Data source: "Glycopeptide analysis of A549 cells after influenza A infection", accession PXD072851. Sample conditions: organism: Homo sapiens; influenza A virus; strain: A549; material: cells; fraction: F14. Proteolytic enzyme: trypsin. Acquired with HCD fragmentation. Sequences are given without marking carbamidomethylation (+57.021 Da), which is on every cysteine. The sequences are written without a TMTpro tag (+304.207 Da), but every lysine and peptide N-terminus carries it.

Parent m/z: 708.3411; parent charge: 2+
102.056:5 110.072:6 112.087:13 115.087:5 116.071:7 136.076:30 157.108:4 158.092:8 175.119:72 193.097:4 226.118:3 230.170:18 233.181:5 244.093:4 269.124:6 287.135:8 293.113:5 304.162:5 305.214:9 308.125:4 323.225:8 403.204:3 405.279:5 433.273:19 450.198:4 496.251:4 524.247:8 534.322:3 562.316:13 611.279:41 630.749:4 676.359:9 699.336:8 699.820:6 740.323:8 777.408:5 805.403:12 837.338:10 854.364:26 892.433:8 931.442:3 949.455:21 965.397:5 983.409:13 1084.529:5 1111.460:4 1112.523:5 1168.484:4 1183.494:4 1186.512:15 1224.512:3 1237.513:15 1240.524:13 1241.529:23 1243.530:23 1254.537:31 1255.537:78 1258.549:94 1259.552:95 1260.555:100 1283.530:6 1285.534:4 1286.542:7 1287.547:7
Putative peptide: QENESGYER [firm, 99%]
Mods: only the fixed ones
Precursor mass error: +1.9 ppm
Explained intensity: 39%
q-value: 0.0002
Taxon: Homo sapiens
Observed mass: 1414.668 Da
Order taken from the database: none
Annotated peaks:
- E immonium, 102.056
- R-NH3 immonium, 112.087
- Y immonium, 136.076
- y(1)-H2O, 157.108
- y(1)-NH3, 158.092
- y(1), 175.119
- y(2)-NH3, 287.135
- y(2), 304.162
- whole tag, 305.214
- int(SGY), 308.125
- a(1), 405.279
- b(1), 433.273
- y(3)-NH3, 450.198
- y(4), 524.247
- a(2), 534.322
- b(2), 562.316
- y(5), 611.279
- b(3), 676.359
- parent-H2O 2+, 699.336
- parent-NH3 2+, 699.820
- y(6), 740.323
- a(4), 777.408
- b(4), 805.403
- y(7)-NH3, 837.338
- y(7), 854.364
- b(5), 892.433
- b(6)-H2O, 931.442
- b(6), 949.455
- y(8)-H2O, 965.397
- y(8), 983.409
- a(7), 1084.529
- b(7), 1112.523